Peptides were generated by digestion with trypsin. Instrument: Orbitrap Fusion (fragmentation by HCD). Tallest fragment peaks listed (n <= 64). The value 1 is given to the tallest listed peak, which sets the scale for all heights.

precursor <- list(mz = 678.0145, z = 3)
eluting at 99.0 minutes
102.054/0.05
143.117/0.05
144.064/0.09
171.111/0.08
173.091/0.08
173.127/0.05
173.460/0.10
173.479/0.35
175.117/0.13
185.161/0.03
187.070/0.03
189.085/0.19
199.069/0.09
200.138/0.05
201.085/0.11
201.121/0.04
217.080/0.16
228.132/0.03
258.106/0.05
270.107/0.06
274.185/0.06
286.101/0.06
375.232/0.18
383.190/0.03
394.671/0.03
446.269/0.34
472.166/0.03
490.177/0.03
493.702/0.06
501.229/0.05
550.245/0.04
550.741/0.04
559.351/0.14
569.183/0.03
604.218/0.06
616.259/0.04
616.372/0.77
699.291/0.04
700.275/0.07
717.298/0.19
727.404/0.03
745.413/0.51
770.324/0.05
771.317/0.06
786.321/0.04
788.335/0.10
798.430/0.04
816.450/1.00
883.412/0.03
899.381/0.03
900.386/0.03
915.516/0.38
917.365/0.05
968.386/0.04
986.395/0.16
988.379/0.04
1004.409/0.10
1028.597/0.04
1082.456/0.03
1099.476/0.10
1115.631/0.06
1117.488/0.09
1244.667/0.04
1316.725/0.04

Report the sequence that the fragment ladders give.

Taking the precursor at m/z 678.0145 with its charge of 3+, we get a neutral mass of 2031.022 Da.

Reading the y ions from the C-terminus, with water plus a proton (19.018) as the start:
y1 175.117: +156.099 = R
y2 274.185: +99.068 = V
y3 375.232: +101.047 = T
y4 446.269: +71.037 = A
y5 559.351: +113.082 = L/I
y6 616.372: +57.021 = G
y7 745.413: +129.041 = E
y8 816.450: +71.037 = A
y9 915.516: +99.066 = V
y10 1028.597: +113.081 = L/I
y11 1115.631: +87.034 = S
y12 1244.667: +129.036 = E
Gap between the last y ion and the whole peptide (MH+): 787.36 = an unresolved gap

With a proton (1.007) as the starting point, the b ladder from the N-terminus reads:
b2 217.080: +216.073 = possibly D + T, or E + S
b(n) 490.177: +273.097 = possibly C(+57.02) + L/I, or S + W
b(n) 604.218: +114.041 = N
b(n) 717.298: +113.080 = L/I
b(n) 788.335: +71.037 = A
b(n) 1004.409: +216.074 = possibly D + T, or E + S
b(n) 1117.488: +113.079 = L/I

The steps fix (216.073 Da)(273.097 Da)NLAESLVAEGLATVR, where a mass stands for residues that they leave open. L = Leu or Ile.

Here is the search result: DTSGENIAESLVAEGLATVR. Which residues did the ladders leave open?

216.073: DT, 216.075 by calculation
273.097: SGE, 273.096 by calculation
The peptide's calculated mass is 2031.012 Da.

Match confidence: 99%
Assignments:
102.054  imm E
143.117  int(VA-CO)
171.111  int(VA)
173.091  int(AT)
173.127  int(SL-CO)
175.117  y1
187.070  int(GE)
189.085  a2
199.069  b2-H2O
200.138  int(NI-CO)
201.085  int(AE)
201.121  int(SL)
217.080  b2
228.132  int(NI)
258.106  int(AEG)
274.185  y2
286.101  b3-H2O
375.232  y3
446.269  y4
472.166  b5-H2O
490.177  b5
559.351  y5
604.218  b6
616.372  y6
699.291  b7-H2O
700.275  b7-NH3
717.298  b7
727.404  y7-H2O
745.413  y7
770.324  b8-H2O
788.335  b8
816.450  y8
915.516  y9
986.395  b10-H2O
1004.409  b10
1028.597  y10
1099.476  b11-H2O
1115.631  y11
1117.488  b11
1244.667  y12